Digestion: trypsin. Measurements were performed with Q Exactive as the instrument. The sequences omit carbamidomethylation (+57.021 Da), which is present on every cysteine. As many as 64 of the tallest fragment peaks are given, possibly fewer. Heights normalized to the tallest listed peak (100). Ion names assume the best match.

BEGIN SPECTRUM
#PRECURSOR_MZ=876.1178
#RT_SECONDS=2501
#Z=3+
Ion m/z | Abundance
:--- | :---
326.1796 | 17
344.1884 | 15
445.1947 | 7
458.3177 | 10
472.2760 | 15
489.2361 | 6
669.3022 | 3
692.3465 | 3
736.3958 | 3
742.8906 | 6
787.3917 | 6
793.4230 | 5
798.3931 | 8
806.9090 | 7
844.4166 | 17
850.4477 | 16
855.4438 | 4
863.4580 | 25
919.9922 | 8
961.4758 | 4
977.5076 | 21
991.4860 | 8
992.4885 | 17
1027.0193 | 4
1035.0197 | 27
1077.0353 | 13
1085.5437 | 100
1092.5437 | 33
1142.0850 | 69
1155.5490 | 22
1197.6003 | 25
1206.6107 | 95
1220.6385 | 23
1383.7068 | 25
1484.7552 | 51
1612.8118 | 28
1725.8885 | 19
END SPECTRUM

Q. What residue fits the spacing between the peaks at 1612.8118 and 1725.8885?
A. Gap: 113.0767 | Match: leucine or isoleucine (L/I) | Residue mass: 113.0841

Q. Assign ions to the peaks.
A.
445.19,internal-ITDD
736.40,y6
793.42,y7
798.39,y14-NH3^2
806.91,y14^2
850.45,y8
863.46,y15^2
919.99,y16^2
961.48,y9-NH3
977.51,y17^2
1035.02,y18^2
1077.04,y19-NH3^2
1085.54,y19^2
1092.54,y10
1142.09,y20^2
1197.60,y21-H2O^2
1206.61,y21^2
1220.64,y11
1383.71,y12
1484.76,y13
1612.81,y14
1725.89,y15

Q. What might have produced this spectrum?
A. TLEITDDILQTYKNQGGYDLLGR
Assignment confidence: confident

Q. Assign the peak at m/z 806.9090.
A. That's y14^2 at m/z 806.9090, in other words the last 14 residues (QTYKNQGGYDLLGR), charge 2+.

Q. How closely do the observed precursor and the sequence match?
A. Error +1.1 ppm vs. calculated m/z 876.1168.

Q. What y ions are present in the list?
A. y6, y7, y8, y10, y11, y12, y13, y14, y15, y16, y17, y18, y19, y20 and y21.

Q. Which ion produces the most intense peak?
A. At m/z 1085.5437 the ion is y19^2, which denotes the last 19 residues (TDDILQTYKNQGGYDLLGR), charge 2+.